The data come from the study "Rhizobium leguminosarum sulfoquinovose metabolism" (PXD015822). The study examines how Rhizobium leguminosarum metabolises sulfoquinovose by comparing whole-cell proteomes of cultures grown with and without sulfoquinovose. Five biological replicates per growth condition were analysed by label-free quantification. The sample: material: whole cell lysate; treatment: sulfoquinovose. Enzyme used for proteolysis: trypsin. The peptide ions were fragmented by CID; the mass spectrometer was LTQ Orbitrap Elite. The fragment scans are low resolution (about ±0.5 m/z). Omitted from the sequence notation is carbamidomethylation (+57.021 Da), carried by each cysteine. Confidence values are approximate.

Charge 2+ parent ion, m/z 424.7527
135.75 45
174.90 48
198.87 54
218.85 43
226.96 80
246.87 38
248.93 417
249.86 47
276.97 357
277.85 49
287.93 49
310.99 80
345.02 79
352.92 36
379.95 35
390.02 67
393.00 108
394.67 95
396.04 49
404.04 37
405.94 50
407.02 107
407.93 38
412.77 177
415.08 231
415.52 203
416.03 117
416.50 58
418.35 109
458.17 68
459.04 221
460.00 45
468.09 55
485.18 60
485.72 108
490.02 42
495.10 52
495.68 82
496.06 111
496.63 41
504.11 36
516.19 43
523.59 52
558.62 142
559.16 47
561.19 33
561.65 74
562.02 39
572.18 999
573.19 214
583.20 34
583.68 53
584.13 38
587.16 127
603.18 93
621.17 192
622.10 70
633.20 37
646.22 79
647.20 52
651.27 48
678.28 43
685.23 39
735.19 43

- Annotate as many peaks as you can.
  y1 +R	174.90
y3 +GL	345.02
y4 +N	459.04
y5 +I	572.18
y6 +L	685.23
b2 +YL	276.97
b3 +I	390.02
b4 +N	504.11
b5 +G	561.19
a2	248.93
a6	646.22
precursor-H2O(2+)	415.52
y4+i	460.00
y5+i	573.19

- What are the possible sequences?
  #1 YLINGLR [high, 98%]

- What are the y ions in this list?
  y1, y3, y4, y5 and y6.

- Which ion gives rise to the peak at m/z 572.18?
  For m/z 572.18, the assignment is y5: the last 5 residues (INGLR), charge 1+.

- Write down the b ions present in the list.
  b2, b3, b4 and b5.